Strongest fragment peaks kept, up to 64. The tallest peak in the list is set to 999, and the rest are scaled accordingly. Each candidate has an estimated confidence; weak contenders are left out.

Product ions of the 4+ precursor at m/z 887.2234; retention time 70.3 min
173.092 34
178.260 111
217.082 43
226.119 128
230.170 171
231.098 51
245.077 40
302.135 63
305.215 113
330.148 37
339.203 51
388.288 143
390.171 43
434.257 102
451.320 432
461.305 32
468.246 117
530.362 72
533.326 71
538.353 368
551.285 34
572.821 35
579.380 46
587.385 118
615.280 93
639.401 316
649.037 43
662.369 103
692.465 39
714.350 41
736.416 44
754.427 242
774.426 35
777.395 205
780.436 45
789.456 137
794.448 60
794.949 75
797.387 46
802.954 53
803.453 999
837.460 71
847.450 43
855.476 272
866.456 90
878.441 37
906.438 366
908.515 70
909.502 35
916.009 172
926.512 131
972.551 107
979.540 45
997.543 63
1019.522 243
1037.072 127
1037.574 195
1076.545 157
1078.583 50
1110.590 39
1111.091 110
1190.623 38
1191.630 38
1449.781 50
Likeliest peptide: (tmtpro)-EVEDELGPK(tmtpro)PQLEM(ox)VTEAATDTSK(tmtpro)
Estimated confidence: very high
Mods: a TMTpro tag on the N-terminus, a TMTpro tag on K9, oxidation on M14 and a TMTpro tag on K24
Chemical formula: C134[13C]21H256N30[15N]6O54S
Precursor error: +0.1 ppm
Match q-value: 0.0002
Protein's organism: Mus musculus
Neutral mass: 3544.864 Da
Order not fixed by the main ion series: P8-K9, P10-Q11, V15-E17
What each peak is: b9(2+) at 803.453; y1 at 451.320; y2 at 538.353; b5 at 906.438; y3 at 639.401; y5 at 855.476; b6 at 1019.522; y4 at 754.427; b4 at 777.395; b13(2+) 13C at 1037.574; b11(2+) at 916.009; b7 at 1076.545; y6 at 926.512; int PQ at 226.119; b13(2+) at 1037.072; int GPK(tmtpro) at 587.385; int PQLE at 468.246; whole tag at 305.215; b12(2+) at 972.551; b3 at 662.369; b1 at 434.257; int PQLEM(ox) at 615.280; b9-H2O(2+) 13C at 794.949; int PK(tmtpro) at 530.362; b2 at 533.326; y5-H2O at 837.460; int TEA at 302.135; y7 at 997.543; b9-H2O(2+) at 794.448; int TE at 231.098; int PQL at 339.203; y7-H2O at 979.540; y4-H2O at 736.416; int TD at 217.082; int LEM(ox) at 390.171; int PQLEM(ox)V at 714.350; int ED at 245.077; b14(2+) at 1110.590; a5 at 878.441; int AT at 173.092

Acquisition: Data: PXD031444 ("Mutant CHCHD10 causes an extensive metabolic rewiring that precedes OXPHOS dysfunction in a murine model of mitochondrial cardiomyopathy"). Origin (species): Mus musculus. Experimental condition: material: heart. For digestion, trypsin was used. Acquisition: HCD on Orbitrap Fusion Lumos.